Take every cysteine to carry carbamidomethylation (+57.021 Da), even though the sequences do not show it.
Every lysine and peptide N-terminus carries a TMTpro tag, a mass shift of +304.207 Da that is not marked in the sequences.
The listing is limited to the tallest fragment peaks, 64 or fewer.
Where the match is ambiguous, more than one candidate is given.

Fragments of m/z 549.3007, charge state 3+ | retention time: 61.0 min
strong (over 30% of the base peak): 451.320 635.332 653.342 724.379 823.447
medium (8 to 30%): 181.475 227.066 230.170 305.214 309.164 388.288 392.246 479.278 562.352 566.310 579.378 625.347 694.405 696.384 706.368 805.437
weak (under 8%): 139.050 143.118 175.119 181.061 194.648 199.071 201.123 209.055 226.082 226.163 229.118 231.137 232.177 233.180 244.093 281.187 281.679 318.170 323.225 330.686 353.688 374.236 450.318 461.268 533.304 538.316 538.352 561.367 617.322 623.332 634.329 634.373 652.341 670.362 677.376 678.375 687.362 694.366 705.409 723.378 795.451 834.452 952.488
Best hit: SSSSAVEDQK - 99%
Modified residues: only the fixed ones | Molecular formula: C56[13C]14H118N14[15N]4O26 | Theoretical neutral mass: 1644.8816 Da | Matched intensity: 76% | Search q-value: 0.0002 | Species: Mus musculus | Measured neutral mass: 1644.880 Da | Order not fixed by the main ion series: none
Annotation: 201.12 (internal VE-CO); 226.16 (y1^2); 229.12 (internal VE); 244.09 (internal DQ); 281.68 (y2-NH3^2); 305.21 (tag ion); 392.25 (b1); 451.32 (y1); 461.27 (b2-H2O); 479.28 (b2); 538.32 (a3); 561.37 (y2-H2O); 562.35 (y2-NH3); 566.31 (b3); 579.38 (y2); 625.35 (a4); 635.33 (b4-H2O); 653.34 (b4); 677.38 (y3-NH3); 694.41 (y3); 696.38 (a5); 706.37 (b5-H2O); 724.38 (b5); 795.45 (a6); 805.44 (b6-H2O); 823.45 (b6); 952.49 (b7)

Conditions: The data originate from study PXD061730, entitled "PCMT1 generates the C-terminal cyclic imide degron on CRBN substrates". Species in the dataset: Homo sapiens and Mus musculus. The digesting enzyme was trypsin. Fragmentation by HCD; spectra measured on Orbitrap Eclipse.